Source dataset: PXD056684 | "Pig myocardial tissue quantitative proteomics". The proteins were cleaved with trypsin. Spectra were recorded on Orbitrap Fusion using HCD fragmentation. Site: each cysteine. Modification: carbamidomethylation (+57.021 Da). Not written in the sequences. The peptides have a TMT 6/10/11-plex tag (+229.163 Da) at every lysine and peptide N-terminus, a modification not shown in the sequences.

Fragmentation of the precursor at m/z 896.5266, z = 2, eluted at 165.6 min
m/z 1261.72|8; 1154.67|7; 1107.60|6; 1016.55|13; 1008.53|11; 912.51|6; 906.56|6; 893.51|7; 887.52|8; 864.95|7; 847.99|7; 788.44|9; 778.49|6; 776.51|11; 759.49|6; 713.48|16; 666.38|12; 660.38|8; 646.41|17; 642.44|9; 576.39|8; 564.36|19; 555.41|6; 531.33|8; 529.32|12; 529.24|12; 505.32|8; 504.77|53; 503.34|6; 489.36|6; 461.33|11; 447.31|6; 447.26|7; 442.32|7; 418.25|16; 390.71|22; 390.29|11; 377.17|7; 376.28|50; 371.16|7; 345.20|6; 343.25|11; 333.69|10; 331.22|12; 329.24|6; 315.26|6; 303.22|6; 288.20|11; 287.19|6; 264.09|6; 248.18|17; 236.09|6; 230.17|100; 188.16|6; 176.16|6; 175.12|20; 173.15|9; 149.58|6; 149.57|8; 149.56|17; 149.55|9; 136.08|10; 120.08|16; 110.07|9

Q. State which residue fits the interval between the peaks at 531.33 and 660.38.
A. The two peaks differ by 129.05; this matches glutamate (E), residue mass 129.04.

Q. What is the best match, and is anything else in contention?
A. TSLEGALDSLSLK - 0.99

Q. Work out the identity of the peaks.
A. 230.17 = tag ion, 303.22 = a1, 331.22 = b1, 376.28 = y1, 418.25 = b2, 489.36 = y2, 503.34 = a3, 531.33 = b3, 576.39 = y3, 660.38 = b4, 776.51 = y5, 788.44 = b6, 887.52 = prec-H2O++, 1016.55 = b8, 1261.72 = y10

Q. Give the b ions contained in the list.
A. b1, b2, b3, b4, b6 and b8.

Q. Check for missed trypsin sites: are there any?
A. No site was missed.